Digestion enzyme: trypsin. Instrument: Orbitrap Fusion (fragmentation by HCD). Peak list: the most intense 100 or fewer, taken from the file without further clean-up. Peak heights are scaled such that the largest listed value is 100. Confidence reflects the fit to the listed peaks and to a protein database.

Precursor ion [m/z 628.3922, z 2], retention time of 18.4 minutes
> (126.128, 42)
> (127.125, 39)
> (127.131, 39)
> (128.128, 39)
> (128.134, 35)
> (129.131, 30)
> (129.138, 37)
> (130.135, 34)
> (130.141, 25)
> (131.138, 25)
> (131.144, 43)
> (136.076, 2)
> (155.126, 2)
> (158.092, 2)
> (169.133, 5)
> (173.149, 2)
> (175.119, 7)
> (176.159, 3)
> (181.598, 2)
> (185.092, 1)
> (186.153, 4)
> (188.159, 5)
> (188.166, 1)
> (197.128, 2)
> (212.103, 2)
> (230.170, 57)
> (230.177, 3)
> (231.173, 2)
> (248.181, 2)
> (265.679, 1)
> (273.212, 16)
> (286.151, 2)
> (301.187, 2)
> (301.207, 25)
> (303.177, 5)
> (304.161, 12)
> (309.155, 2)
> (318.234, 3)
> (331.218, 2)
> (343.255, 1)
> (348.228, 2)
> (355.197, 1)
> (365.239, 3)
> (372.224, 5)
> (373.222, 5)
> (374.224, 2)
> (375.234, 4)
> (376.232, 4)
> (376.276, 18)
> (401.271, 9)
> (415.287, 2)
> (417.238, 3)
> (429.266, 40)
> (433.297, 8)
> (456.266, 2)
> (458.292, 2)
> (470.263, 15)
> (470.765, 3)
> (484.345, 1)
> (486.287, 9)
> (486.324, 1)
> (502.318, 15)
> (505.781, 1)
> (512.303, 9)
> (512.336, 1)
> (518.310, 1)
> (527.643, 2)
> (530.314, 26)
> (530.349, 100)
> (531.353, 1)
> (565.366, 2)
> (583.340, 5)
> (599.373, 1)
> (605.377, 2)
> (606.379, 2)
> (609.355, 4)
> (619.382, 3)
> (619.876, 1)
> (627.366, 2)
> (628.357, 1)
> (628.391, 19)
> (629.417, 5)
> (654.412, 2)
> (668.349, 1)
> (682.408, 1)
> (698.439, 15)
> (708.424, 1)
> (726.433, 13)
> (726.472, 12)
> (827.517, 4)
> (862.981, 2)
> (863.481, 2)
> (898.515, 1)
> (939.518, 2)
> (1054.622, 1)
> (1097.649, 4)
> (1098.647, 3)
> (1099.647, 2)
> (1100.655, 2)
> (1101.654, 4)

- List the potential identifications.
  [TMT6plex]-AQTPVPGK[TMT6plex] (confident, 98%)

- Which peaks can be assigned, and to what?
  126.128 tag reporter, 127.125 tag reporter, 127.131 tag reporter, 128.128 tag reporter, 128.134 tag reporter, 129.131 tag reporter, 129.138 tag reporter, 130.135 tag reporter, 130.141 tag reporter, 131.138 tag reporter, 131.144 tag reporter, 169.133 PV-CO internal, 197.128 PV internal, 230.170 cleaved tag, 231.173 cleaved tag isotope, 273.212 a1, 301.207 b1, 376.276 y1, 401.271 a2, 415.287 y2-H2O, 429.266 b2, 433.297 y2, 502.318 a3, 512.303 b3-H2O, 512.336 y3-H2O, 530.314 b3, 530.349 y3, 531.353 y3 isotope, 609.355 b4-H2O, 619.382 precursor-H2O++, 619.876 precursor-NH3++, 628.391 precursor++, 698.439 a5, 708.424 b5-H2O, 726.433 b5, 726.472 y5, 827.517 y6

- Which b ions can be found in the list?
  b1, b2, b3 and b5.

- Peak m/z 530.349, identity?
  Assignment for m/z 530.349: y3, i.e. the last 3 residues (PGK), charge 1+.

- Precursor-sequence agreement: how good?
  With a calculated m/z of 628.3924, the error comes to -0.3 ppm.

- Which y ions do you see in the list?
  y1, y2, y3, y5 and y6.